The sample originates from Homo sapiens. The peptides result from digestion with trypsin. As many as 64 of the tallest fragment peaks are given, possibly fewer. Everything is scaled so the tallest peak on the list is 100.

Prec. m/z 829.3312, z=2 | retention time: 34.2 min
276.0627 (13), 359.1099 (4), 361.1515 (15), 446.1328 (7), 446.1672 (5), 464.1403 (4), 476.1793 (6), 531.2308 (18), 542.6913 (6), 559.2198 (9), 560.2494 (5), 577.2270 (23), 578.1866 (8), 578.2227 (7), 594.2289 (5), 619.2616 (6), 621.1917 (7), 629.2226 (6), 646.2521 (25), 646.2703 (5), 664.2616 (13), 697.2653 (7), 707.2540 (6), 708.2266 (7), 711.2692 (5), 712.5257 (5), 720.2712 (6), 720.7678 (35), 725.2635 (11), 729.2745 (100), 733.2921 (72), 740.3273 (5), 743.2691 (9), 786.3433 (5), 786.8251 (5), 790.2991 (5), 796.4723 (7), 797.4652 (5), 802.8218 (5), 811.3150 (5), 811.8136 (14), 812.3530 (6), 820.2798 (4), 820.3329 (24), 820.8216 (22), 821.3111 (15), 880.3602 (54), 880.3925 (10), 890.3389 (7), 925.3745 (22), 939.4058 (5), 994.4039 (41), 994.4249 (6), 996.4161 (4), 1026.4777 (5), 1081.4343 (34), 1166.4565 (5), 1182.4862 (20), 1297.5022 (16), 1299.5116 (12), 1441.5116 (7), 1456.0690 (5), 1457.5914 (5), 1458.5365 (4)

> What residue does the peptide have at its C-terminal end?
R, that is, arginine.

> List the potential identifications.
1. SIC[Carbamidomethyl]DTSNFSDY[Phospho]IR (0.99)

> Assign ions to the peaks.
531.2308 is y_3 +Y[Phospho]IR; 646.2521 is y_4 +D; 733.2921 is y_5 +S; 880.3602 is y_6 +F; 994.4039 is y_7 +N; 1081.4343 is y_8 +S; 1182.4862 is y_9 +T; 1297.5022 is y_10 +D; 729.2745 is y_11²⁺ +C[Carbamidomethyl]; 361.1515 is b_3 +SIC[Carbamidomethyl]; 476.1793 is b_4 +D; 577.2270 is b_5 +T; 664.2616 is b_6 +S; 925.3745 is b_8 +NF; 629.2226 is y_4-NH3; 720.2712 is y_11-H2O²⁺; 720.7678 is y_11-NH3²⁺; 559.2198 is b_5-H2O; 820.3329 is precursor-H2O²⁺; 820.8216 is precursor-NH3²⁺; 276.0627 is internal C[Carbamidomethyl]D

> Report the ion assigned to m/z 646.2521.
For m/z 646.2521, the assignment is y_4: the last 4 residues (DYIR), charge 1+.

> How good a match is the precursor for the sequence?
Compared with the calculated m/z (829.3318), the error amounts to -0.8 ppm.